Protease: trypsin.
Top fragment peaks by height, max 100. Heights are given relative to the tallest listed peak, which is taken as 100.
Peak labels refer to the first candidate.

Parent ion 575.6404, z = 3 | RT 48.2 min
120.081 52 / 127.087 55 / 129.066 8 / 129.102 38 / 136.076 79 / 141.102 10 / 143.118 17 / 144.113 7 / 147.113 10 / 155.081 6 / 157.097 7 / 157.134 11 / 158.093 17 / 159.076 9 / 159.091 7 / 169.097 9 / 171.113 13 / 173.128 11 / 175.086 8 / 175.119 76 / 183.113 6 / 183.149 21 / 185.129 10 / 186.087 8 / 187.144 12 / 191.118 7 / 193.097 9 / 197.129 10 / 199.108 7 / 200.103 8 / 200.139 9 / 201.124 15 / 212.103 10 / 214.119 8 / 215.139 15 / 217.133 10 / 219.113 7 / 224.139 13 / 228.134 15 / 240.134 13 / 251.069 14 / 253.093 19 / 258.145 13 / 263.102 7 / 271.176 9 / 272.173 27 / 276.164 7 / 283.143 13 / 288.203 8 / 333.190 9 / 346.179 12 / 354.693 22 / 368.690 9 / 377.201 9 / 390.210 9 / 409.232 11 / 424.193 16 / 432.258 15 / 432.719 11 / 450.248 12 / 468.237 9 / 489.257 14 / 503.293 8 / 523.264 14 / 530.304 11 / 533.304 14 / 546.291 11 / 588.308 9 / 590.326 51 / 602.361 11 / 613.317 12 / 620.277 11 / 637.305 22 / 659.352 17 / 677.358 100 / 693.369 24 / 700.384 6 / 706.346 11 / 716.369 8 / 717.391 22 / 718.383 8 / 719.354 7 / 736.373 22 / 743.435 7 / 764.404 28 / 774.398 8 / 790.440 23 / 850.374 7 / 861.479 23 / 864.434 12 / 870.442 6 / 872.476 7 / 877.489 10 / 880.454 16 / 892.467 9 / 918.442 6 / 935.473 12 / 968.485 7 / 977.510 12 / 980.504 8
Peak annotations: 175.119: y1 | 288.203: y2 | 432.258: y4 | 533.304: y5 | 590.326: y6 | 677.358: y7 | 790.440: y8 | 861.479: y9 | 253.093: b2 | 424.193: b3 | 523.264: b4 | 637.305: b6 | 736.373: b7 | 368.690: b7^2 | 864.434: b8 | 432.719: b8^2 | 935.473: b9 | 468.237: b9^2 | 719.354: b15^2 | 158.093: y1-NH3 | 271.176: y2-NH3 | 659.352: y7-H2O | 620.277: b6-NH3 | 918.442: b9-NH3 | 214.119: int(VGG) | 240.134: int(LSG-H2O) | 258.145: int(LSG)
Best candidate: DHK[Carbamyl]VGGVQALSGTGSLR
Confidence in the match: very likely
Intensity explained: 36%; Backbone bonds with an ion: 13 of 16; Observed mass: 1723.899 Da; Stretches of unproven order: D1-H2, G14-S15